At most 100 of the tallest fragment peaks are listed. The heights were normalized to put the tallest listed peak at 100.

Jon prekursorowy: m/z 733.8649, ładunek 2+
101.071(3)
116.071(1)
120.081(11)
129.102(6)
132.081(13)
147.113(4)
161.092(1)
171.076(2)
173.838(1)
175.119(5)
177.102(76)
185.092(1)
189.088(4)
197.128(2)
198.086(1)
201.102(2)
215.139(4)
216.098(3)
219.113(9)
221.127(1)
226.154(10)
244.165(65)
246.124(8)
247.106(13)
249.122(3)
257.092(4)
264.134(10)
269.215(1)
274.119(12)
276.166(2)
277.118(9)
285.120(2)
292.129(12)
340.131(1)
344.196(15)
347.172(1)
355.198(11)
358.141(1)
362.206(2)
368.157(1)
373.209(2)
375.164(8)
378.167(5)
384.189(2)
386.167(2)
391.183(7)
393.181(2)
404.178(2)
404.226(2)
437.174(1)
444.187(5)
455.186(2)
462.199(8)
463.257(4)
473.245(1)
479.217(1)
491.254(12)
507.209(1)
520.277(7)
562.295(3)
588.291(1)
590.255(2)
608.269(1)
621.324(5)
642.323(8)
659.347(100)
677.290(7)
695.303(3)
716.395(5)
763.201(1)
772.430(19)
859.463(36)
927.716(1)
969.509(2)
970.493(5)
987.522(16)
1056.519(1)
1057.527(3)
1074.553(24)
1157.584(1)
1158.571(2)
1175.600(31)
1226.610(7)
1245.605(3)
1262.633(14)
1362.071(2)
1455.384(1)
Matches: {"[Carbamidomethyl]-FSTSQSLPASQTR": "very likely, 85%", "anything else": "long shot, 15%"}
Modifications: carbamidomethylation on the N-terminus | Calculated mass: 1465.7161 Da | Precursor error: -0.6 ppm | Backbone bonds with an ion: 12 of 12 | Observed mass: 1465.715 Da
Fragment matches:
m/z 175.119: y_1 +R
m/z 276.166: y_2 +T
m/z 404.226: y_3 +Q
m/z 491.254: y_4 +S
m/z 562.295: y_5 +A
m/z 659.347: y_6 +P
m/z 772.430: y_7 +L
m/z 859.463: y_8 +S
m/z 987.522: y_9 +Q
m/z 1074.553: y_10 +S
m/z 1175.600: y_11 +T
m/z 1262.633: y_12 +S
m/z 292.129: b_2 +[Carbamidomethyl]-FS
m/z 393.181: b_3 +T
m/z 608.269: b_5 +SQ
m/z 695.303: b_6 +S
m/z 473.245: y_4-H2O
m/z 642.323: y_6-NH3
m/z 969.509: y_9-H2O
m/z 970.493: y_9-NH3
m/z 1057.527: y_10-NH3
m/z 1157.584: y_11-H2O
m/z 1158.571: y_11-NH3
m/z 1245.605: y_12-NH3
m/z 274.119: b_2-H2O
m/z 375.164: b_3-H2O
m/z 462.199: b_4-H2O
m/z 590.255: b_5-H2O
m/z 677.290: b_6-H2O
m/z 177.102: a_1
m/z 264.134: a_2
m/z 161.092: internal-ST-CO
m/z 171.076: internal-ST-H2O
m/z 189.088: internal-ST
m/z 198.086: internal-SQ-H2O
m/z 216.098: internal-SQ
m/z 384.189: internal-PASQ
m/z 404.178: internal-STSQ
m/z 101.071: imm. Q
m/z 120.081: imm. F

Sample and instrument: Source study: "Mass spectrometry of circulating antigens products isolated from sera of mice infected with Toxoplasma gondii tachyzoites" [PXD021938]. Serum collected 60 h post-infection was depleted of antibodies with Protein G agarose, immunoprecipitated with anti-ESA mouse serum on Protein G beads, separated by 10% SDS-PAGE, and analysed by LC-MS/MS on a Q Exactive HF. Recorded for this sample: organism: Mus musculus infected with Toxoplasma gondii; material: serum; treatment: infection with T. gondii RH tachyzoites; time: 60 h post-infection; extract: immunoprecipitation with anti-ESA mouse serum, SDS-PAGE. Proteolytic enzyme: trypsin. Spectrometer: Q Exactive HF.